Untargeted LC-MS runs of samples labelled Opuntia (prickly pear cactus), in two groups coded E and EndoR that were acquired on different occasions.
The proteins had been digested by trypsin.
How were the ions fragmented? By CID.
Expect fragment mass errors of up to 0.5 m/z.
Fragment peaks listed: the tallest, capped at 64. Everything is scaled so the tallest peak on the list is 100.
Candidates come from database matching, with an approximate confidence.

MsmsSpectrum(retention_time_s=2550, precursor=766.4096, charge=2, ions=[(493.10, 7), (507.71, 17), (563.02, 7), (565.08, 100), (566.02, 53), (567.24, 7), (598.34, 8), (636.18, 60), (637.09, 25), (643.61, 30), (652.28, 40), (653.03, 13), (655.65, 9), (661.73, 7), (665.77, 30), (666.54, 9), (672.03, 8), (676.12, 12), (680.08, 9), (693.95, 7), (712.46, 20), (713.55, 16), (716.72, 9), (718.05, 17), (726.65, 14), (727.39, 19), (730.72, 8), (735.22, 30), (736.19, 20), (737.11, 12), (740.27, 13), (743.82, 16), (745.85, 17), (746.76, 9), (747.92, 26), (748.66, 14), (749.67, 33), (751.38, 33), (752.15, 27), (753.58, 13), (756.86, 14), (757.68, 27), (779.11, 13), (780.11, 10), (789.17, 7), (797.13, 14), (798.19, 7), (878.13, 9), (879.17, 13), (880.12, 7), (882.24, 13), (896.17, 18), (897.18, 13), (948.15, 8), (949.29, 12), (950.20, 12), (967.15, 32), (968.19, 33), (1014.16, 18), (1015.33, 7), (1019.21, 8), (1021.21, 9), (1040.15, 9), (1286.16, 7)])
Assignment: EVLGGGANVVAPGYTK, 0.85
PTMs: none | Chemical formula: C68H110N18O22 | Error: +0.3 ppm | Matched intensity: 29% | Bonds covered: 4 of 15 | Neutral mass: 1530.805 Da | Order not fixed by the main ion series: E1-V2, L3-V9, P12-K16
Assignments:
- y5, 565.08
- y6, 636.18
- y6 13C, 637.09
- y14^2+, 652.28
- b8-H2O, 680.08
- y7, 735.22
- b9, 797.13
- b9 13C, 798.19
- b10, 896.17
- b10 13C, 897.18
- b11-H2O, 949.29